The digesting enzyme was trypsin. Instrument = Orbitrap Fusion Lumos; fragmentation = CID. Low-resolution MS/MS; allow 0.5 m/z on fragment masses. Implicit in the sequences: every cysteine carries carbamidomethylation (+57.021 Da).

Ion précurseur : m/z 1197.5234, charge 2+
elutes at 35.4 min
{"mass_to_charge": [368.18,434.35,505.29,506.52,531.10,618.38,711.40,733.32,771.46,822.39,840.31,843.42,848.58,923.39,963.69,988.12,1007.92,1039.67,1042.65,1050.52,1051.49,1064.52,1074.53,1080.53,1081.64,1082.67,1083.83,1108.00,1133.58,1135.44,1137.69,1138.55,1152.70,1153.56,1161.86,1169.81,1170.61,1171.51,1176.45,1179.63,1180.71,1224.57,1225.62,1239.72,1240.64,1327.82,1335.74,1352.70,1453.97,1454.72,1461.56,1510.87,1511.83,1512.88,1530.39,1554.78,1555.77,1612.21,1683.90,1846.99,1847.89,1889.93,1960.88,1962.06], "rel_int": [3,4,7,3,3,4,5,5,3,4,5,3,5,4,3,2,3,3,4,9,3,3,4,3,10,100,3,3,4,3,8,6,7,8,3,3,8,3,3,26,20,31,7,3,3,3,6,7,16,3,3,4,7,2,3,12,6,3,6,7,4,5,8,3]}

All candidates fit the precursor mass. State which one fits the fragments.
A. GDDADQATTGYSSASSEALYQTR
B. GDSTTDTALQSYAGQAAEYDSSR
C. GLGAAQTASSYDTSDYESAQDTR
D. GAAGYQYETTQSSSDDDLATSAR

D (GAAGYQYETTQSSSDDDLATSAR). The counts of b and y ions that match are 0 for A, 2 for B, 3 for C and 22 for D.

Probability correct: 0.99
Annotation:
y12 1224.57
y14 1453.97
y15 1554.78
y10 1050.52
y11 1137.69
b11 1170.61
b11-NH3 1153.56
b19 1960.88
b11-H2O 1152.70
y13 1352.70
y5 505.29
y12 13C 1225.62
y17 1846.99
y13-NH3 1335.74
y15 13C 1555.77
y11 13C 1138.55
y16 1683.90
b8 840.31
b7 711.40
y7 733.32
y8 848.58
b18 1889.93
y17 13C 1847.89
y21²⁺ 1133.58
y6 618.38
b8-H2O 822.39
y4 434.35
b9-H2O 923.39
b10 1042.65
b12-NH3 1240.64
y9 963.69
b19 13C 1962.06
y10 13C 1051.49
b11 13C 1171.51
b12-H2O 1239.72
y18²⁺ 988.12